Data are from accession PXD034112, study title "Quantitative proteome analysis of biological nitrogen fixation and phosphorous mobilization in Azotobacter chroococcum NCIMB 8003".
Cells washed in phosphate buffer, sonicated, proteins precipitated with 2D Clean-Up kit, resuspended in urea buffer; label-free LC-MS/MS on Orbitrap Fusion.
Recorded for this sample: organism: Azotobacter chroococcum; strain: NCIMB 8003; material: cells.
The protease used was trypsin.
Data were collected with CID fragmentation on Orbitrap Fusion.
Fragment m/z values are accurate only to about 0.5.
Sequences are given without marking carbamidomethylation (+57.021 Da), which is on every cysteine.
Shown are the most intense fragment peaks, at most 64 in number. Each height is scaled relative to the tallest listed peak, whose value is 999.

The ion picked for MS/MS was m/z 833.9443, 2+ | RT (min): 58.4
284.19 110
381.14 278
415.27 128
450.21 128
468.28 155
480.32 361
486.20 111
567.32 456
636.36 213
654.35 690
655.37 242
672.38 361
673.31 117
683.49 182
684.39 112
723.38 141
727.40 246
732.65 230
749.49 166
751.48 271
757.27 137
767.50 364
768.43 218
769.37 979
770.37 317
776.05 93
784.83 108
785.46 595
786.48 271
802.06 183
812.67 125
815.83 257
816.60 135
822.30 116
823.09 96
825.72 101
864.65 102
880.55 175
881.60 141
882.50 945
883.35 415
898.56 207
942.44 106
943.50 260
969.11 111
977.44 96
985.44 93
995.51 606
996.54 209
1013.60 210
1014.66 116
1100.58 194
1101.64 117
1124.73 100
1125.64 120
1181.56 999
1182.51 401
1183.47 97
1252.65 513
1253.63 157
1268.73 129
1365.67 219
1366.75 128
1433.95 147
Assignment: TTVLAGEIIDSSVM(ox)SK
Estimated probability: 0.99
Theoretical neutral mass: 1665.8495 Da; Precursor error: +14.7 ppm; Share of listed intensity explained: 75%; Cleavages seen: 10 of 15; Residues the ladder does not order: T1-V3, G6-E7, M14-K16
What each peak is:
284.19	b3-H2O
381.14	y3
415.27	b4
468.28	b5-H2O
480.32	y4
486.20	b5
567.32	y5
636.36	y6-H2O
654.35	y6
655.37	y6 isotope
672.38	b7
673.31	b7 isotope
683.49	y13(2+)
767.50	b8-H2O
768.43	b8-H2O isotope
769.37	y7
770.37	y7 isotope
785.46	b8
786.48	b8 isotope
880.55	b9-H2O
882.50	y8
883.35	y8 isotope
898.56	b9
995.51	y9
996.54	y9 isotope
1013.60	b10
1014.66	b10 isotope
1100.58	b11
1101.64	b11 isotope
1181.56	y11
1182.51	y11 isotope
1252.65	y12
1253.63	y12 isotope
1268.73	b13-H2O
1365.67	y13
1366.75	y13 isotope